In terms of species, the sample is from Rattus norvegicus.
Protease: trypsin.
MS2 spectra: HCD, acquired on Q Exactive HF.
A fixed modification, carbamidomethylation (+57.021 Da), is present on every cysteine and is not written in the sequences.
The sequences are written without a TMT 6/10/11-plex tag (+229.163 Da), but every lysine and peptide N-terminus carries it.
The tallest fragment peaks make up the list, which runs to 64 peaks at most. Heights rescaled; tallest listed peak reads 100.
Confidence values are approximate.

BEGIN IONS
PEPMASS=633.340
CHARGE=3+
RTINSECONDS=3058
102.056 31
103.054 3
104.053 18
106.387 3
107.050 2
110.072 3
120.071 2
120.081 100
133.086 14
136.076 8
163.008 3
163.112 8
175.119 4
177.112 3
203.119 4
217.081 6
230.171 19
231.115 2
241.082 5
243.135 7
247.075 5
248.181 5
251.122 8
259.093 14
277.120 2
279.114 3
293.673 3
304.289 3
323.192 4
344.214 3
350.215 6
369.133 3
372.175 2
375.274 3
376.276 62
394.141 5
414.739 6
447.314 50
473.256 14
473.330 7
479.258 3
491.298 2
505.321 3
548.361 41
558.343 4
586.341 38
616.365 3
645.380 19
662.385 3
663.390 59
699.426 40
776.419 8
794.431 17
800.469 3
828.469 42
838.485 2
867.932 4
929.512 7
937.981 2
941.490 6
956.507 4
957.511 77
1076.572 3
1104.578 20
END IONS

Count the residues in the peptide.
12 residues.

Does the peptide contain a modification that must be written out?
None.

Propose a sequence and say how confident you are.
NELLEEFMDTAK
Est. probability: 0.99

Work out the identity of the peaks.
* 376.276 = y_1
* 447.314 = y_2
* 548.361 = y_3
* 663.390 = y_4
* 794.431 = y_5
* 941.490 = y_6
* 344.214 = b_1
* 473.256 = b_2
* 586.341 = b_3
* 699.426 = b_4
* 828.469 = b_5
* 957.511 = b_6
* 1104.578 = b_7
* 645.380 = y_4-H2O
* 323.192 = y_4-H2O++
* 776.419 = y_5-H2O
* 558.343 = a_3
* 800.469 = a_5
* 929.512 = a_6
* 217.081 = int. DT
* 241.082 = int. EE-H2O
* 243.135 = int. EL
* 247.075 = int. MD
* 251.122 = int. FM-CO
* 259.093 = int. EE
* 277.120 = int. EF
* 279.114 = int. FM
* 372.175 = int. LEE
* 394.141 = int. FMD
* 102.056 = imm E
* 104.053 = imm M
* 120.081 = imm F
* 230.171 = tag ion

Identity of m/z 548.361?
m/z 548.361 represents y_3, namely the last 3 residues (TAK), charge 1+.

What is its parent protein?
Small ribosomal subunit protein mS39 (Ptcd3, A0A8I6ANU2), residues 667 to 678; it is shared, with other genes numbering 1.